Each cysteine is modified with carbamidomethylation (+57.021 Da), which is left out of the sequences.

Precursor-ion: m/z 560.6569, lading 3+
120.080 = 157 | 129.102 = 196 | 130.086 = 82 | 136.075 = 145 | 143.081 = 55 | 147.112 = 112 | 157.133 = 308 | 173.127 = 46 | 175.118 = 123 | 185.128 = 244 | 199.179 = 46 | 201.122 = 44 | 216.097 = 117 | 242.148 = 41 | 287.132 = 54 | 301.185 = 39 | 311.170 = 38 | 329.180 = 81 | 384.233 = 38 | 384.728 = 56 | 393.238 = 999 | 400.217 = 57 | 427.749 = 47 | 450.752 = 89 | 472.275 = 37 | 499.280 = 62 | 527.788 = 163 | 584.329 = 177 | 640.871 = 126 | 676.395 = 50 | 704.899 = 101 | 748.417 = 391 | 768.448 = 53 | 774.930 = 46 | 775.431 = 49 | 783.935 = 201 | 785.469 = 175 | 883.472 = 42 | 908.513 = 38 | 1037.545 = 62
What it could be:
1. IASGALLGPDQRVNLR, probability 99%
Molecular formula: C72H126N24O22
Theoretical neutral mass: 1678.9479 Da
Intensity explained: 80%
Order taken from the database: Q11-L15
Matched peaks:
120.080 = 157 (n/a) | 129.102 = 196 (n/a) | 130.086 = 82 (n/a) | 136.075 = 145 (n/a) | 143.081 = 55 (n/a) | 147.112 = 112 (n/a) | 157.133 = 308 (a2) | 173.127 = 46 (n/a) | 175.118 = 123 (y1) | 185.128 = 244 (b2) | 199.179 = 46 (n/a) | 201.122 = 44 (n/a) | 216.097 = 117 (int(ASG)) | 242.148 = 41 (int(GAL)) | 287.132 = 54 (int(ASGA)) | 301.185 = 39 (a4) | 311.170 = 38 (b4-H2O) | 329.180 = 81 (b4) | 384.233 = 38 (y3-H2O) | 384.728 = 56 (y6-NH3++) | 393.238 = 999 (y6++) | 400.217 = 57 (b5) | 427.749 = 47 (n/a) | 450.752 = 89 (y7++) | 472.275 = 37 (n/a) | 499.280 = 62 (y8++) | 527.788 = 163 (y9++) | 584.329 = 177 (y10++) | 640.871 = 126 (y11++) | 676.395 = 50 (y12++) | 704.899 = 101 (y13++) | 748.417 = 391 (y14++) | 768.448 = 53 (y6-NH3) | 774.930 = 46 (y15-H2O++) | 775.431 = 49 (y15-H2O++ 13C) | 783.935 = 201 (y15++) | 785.469 = 175 (y6) | 883.472 = 42 (y7-NH3) | 908.513 = 38 (n/a) | 1037.545 = 62 (y9-NH3)

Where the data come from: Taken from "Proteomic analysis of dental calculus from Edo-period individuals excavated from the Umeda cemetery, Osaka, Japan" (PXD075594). Palaeoproteomic analysis of dental calculus from premodern commoners buried in an urban cemetery, used to identify dietary proteins and assess the accessibility of food items. Calculus from each individual was extracted separately, and EDTA and pellet fractions were analysed by LC-MS/MS alongside bone collagen stable isotope analysis. Experimental condition: organism: Homo sapiens; material: dental calculus (archaeological). The proteins were cleaved with trypsin. These are HCD spectra acquired on Q Exactive Plus.